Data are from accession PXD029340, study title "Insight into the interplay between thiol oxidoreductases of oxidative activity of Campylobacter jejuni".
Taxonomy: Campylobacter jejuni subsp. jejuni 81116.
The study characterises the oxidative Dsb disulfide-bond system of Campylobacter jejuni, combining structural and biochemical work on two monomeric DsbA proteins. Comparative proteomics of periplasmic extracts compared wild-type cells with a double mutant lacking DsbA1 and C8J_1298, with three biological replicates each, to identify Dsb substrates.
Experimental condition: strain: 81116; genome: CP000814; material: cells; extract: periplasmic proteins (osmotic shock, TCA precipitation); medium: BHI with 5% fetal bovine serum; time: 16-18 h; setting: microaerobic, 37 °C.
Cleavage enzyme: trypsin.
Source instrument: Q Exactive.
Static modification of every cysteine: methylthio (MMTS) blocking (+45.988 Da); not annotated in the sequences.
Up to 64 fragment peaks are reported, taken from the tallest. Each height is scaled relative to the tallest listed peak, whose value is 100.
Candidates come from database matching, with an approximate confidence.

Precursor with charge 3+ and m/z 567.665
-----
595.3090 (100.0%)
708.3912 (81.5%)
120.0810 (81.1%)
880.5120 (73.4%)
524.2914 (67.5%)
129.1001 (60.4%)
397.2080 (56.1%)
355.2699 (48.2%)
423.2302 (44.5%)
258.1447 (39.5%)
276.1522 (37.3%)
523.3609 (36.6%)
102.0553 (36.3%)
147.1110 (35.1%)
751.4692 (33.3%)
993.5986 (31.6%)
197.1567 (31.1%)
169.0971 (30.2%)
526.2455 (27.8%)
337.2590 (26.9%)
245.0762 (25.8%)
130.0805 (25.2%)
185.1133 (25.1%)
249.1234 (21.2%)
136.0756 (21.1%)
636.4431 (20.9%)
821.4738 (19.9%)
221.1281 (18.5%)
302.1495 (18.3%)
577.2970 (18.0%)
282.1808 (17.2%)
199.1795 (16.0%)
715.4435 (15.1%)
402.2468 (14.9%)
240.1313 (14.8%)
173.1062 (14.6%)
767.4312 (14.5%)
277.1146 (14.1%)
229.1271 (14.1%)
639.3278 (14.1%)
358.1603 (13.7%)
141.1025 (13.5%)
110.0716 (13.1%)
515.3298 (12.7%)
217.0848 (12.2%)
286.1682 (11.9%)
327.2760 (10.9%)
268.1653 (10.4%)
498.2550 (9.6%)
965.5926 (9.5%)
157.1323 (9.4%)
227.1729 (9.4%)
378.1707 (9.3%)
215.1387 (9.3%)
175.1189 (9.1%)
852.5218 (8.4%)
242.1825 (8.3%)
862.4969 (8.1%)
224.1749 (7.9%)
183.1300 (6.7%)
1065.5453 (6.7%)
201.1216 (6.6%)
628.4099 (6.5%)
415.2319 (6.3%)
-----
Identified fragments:
y1: 147.1110
y2: 276.1522
y5: 595.3090
y6: 708.3912
y7: 821.4738
y9: 1065.5453
b2: 242.1825
b3: 355.2699
b5: 523.3609
b6: 636.4431
b7: 751.4692
b8: 880.5120
b9: 993.5986
y2-H2O: 258.1447
y5-H2O: 577.2970
b2-H2O: 224.1749
b3-H2O: 337.2590
b8-H2O: 862.4969
a3: 327.2760
a8: 852.5218
int PA-CO: 141.1025
int PA: 169.0971
int LI-CO: 199.1795
int TF-CO: 221.1281
int LI: 227.1729
int DE: 245.0762
int TF: 249.1234
int IPA: 282.1808
int LDE: 358.1603
int PALD: 397.2080
imm E: 102.0553
imm F: 120.0810
Candidates, best first:
  KLIPALDELIATFEK | 99%
PTMs: none | Calculated monoisotopic mass: 1699.9760 Da | Matched intensity: 63% | Bond coverage: 10 of 14 | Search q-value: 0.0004 | Source protein: Fumarate hydratase class II (fumC, O69294) | Protein positions: 158-172 | Order not shown by the fragments: K1-L2, P4-A5, A11-F13